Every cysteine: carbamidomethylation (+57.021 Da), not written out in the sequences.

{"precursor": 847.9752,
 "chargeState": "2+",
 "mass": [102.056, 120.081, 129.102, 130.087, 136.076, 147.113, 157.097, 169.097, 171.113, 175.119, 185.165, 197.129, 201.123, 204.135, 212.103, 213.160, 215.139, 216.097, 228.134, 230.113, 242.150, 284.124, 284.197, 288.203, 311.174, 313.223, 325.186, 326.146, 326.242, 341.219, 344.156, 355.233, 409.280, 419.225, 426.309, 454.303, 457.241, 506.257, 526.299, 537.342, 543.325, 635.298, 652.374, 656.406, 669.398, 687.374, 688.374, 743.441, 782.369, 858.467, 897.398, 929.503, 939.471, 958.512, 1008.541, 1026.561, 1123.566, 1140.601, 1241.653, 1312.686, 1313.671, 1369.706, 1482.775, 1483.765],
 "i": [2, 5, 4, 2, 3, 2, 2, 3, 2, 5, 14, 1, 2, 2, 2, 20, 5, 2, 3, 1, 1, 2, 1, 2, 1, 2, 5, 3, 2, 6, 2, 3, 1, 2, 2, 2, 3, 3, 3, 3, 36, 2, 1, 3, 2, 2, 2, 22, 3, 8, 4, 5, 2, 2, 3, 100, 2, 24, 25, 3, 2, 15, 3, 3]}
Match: VLLGATNPADSLPGTIR
Confidence in the match: secure
Runners-up: none
Mods: none; Precursor mass error: -0.3 ppm; Bond coverage: 13 of 16; Precursor neutral mass: 1693.936 Da; Residues whose order the peaks leave open: V1-L2, P13-T15
Fragment annotation:
int(PA) 169.097
int(LG) 171.113
y1 175.119
a2 185.165
int(TI-H2O) 197.129
int(SL) 201.123
int(NP) 212.103
b2 213.160
int(TI) 215.139
int(TN) 216.097
int(GAT) 230.113
int(LGA) 242.150
int(PAD) 284.124
int(LLG) 284.197
y2 288.203
b3 326.242
int(GATN) 344.156
int(LLGA) 355.233
a5 426.309
b5 454.303
y5-NH3 526.299
b6-H2O 537.342
y5 543.325
b7-NH3 652.374
y6 656.406
b7 669.398
y7 743.441
y8 858.467
y9 929.503
y10-H2O 1008.541
y10 1026.561
y11-NH3 1123.566
y11 1140.601
y12 1241.653
y13 1312.686
y14 1369.706
y15 1482.775
y15 isotope 1483.765

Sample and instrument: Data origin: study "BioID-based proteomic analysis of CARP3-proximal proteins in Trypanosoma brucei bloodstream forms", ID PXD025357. The sample material stems from Trypanosoma brucei. Conditions of this sample: material: cells; time: bloodstream form. The protein sample was treated with trypsin for digestion. Data were collected on Q Exactive. Fragment m/z values are singly charged equivalents where a charge could be assigned, and as recorded otherwise.